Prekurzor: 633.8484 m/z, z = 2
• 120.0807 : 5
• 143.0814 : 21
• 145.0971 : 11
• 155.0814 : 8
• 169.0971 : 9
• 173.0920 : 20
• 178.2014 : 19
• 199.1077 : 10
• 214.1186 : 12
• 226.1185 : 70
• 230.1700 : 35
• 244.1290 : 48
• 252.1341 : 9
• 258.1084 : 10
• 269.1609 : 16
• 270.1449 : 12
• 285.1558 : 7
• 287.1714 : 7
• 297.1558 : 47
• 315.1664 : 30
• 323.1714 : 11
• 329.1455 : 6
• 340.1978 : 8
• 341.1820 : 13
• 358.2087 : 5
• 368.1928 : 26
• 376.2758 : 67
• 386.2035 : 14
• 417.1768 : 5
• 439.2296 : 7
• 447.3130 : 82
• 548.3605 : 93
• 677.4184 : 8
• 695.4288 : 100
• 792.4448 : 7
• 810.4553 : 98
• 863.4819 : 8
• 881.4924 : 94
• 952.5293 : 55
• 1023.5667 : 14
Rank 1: AATAAADFTAK[TMT6plex] [99%]
PTMs: a TMT 6/10/11-plex tag on K11 | Precursor error: +0.3 ppm | Bond coverage: 9 of 10 | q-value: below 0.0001 | From protein: Serine-threonine kinase receptor-associated protein (Strap, Q9Z1Z2) | Position in protein: 74-84 | Protein's organism: Mus musculus | Neutral mass: 1265.682 Da | Stretches of unproven order: none
Fragment matches:
• 120.0807 : 5 = immonium F
• 143.0814 : 21 = b2
• 145.0971 : 11 = AT-CO internal
• 155.0814 : 8 = AT-H2O internal
• 169.0971 : 9 = unknown
• 173.0920 : 20 = AT internal
• 178.2014 : 19 = unknown
• 199.1077 : 10 = unknown
• 214.1186 : 12 = AAA internal
• 226.1185 : 70 = b3-H2O
• 230.1700 : 35 = cleaved tag
• 244.1290 : 48 = b3
• 252.1341 : 9 = unknown
• 258.1084 : 10 = AAD internal
• 269.1609 : 16 = unknown
• 270.1449 : 12 = unknown
• 285.1558 : 7 = unknown
• 287.1714 : 7 = a4
• 297.1558 : 47 = b4-H2O
• 315.1664 : 30 = b4
• 323.1714 : 11 = unknown
• 329.1455 : 6 = AAAD internal
• 340.1978 : 8 = unknown
• 341.1820 : 13 = unknown
• 358.2087 : 5 = a5
• 368.1928 : 26 = b5-H2O
• 376.2758 : 67 = y1
• 386.2035 : 14 = b5
• 417.1768 : 5 = unknown
• 439.2296 : 7 = b6-H2O
• 447.3130 : 82 = y2
• 548.3605 : 93 = y3
• 677.4184 : 8 = y4-H2O
• 695.4288 : 100 = y4
• 792.4448 : 7 = y5-H2O
• 810.4553 : 98 = y5
• 863.4819 : 8 = y6-H2O
• 881.4924 : 94 = y6
• 952.5293 : 55 = y7
• 1023.5667 : 14 = y8

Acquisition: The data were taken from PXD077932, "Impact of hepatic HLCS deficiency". Sampled organism(s): Mus musculus. Sample details: run type: fraction series; material: liver; genotype: Hlcs floxed; time: 24 h fasted; tmt mix: eGFP-injected control and iCre-injected Hlcs liver knockout; fraction: 23. Digestion enzyme: trypsin. Acquisition: HCD on Orbitrap Fusion Lumos.